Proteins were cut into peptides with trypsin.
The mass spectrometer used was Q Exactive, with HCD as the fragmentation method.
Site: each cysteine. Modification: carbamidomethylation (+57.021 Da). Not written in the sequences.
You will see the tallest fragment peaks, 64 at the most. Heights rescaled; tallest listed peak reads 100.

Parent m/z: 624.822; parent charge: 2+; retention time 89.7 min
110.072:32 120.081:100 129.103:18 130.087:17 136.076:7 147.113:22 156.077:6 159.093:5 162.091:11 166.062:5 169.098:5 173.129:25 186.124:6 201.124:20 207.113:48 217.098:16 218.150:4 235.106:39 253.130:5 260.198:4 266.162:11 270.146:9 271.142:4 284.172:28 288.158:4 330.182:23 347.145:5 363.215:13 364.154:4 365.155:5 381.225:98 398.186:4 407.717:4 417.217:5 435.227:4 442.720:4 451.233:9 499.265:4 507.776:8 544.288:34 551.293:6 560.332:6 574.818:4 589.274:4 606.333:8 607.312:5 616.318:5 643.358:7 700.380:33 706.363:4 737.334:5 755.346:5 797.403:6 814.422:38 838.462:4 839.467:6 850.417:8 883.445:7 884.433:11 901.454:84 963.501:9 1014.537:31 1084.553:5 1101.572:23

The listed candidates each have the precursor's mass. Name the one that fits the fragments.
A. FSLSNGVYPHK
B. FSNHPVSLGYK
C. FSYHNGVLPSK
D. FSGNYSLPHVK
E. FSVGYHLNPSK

A, namely FSLSNGVYPHK. Number of matched b and y ions: 16 for A, 6 for B, 6 for C, 6 for D and 6 for E.

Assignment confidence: 0.99
Interpreted peaks: 110.072 = imm. H | 120.081 = imm. F | 129.103 = y1-18 | 130.087 = y1-17 | 136.076 = imm. Y | 147.113 = y1 | 173.129 = SL-28 internal | 201.124 = SL internal | 207.113 = a2 | 217.098 = b2-18 | 235.106 = b2 | 266.162 = y2-18 | 270.146 = SLS-18 internal | 271.142 = NGV internal | 284.172 = y2 | 288.158 = SLS internal | 330.182 = b3-18 | 363.215 = y3-18 | 381.225 = y3 | 398.186 = YPH internal | 407.717 = y7^2+ | 417.217 = b4-18 | 435.227 = b4 | 442.720 = y8-17^2+ | 451.233 = y8^2+ | 499.265 = y9-17^2+ | 507.776 = y9^2+ | 544.288 = y4 | 551.293 = y10^2+ | 616.318 = prec-17^2+ | 643.358 = y5 | 700.380 = y6 | 797.403 = y7-17 | 814.422 = y7 | 850.417 = b8-18 | 883.445 = y8-18 | 884.433 = y8-17 | 901.454 = y8 | 1014.537 = y9 | 1084.553 = y10-17 | 1101.572 = y10